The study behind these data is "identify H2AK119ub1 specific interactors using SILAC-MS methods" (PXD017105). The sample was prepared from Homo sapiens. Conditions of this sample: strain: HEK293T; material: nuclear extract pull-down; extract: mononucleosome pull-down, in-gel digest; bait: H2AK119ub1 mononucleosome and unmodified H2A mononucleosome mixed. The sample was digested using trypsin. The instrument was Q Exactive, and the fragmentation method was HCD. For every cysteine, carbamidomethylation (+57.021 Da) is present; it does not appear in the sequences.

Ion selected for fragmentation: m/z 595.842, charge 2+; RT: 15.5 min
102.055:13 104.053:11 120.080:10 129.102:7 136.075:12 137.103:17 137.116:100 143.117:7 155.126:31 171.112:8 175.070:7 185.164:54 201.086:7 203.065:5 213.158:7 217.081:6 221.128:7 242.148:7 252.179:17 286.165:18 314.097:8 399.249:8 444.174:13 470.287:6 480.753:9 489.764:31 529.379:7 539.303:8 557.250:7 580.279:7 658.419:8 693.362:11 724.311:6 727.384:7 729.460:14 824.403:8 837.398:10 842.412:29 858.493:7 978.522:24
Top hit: LVK(+8)DQEALMK(+8) (confidence 99%)
Molecular formula: C39[13C]12H91N9[15N]4O16S
Calculated monoisotopic mass: 1189.6711 Da
Explained intensity: 65%
Bond coverage: 8 of 9
Protein's organism: Homo sapiens
Precursor neutral mass: 1189.669 Da
Assigned peaks: 155.13 y1 +K(+8); 286.17 y2 +M; 399.25 y3 +L; 470.29 y4 +A; 727.38 y6 +QE; 842.41 y7 +D; 978.52 y8 +K(+8); 489.76 y8(2+); 539.30 y9(2+) +V; 213.16 b2 +LV; 137.12 y1-18; 824.40 y7-18; 185.16 a2; 201.09 EA internal; 444.17 DQEA internal; 102.06 Imm-E; 104.05 Imm-M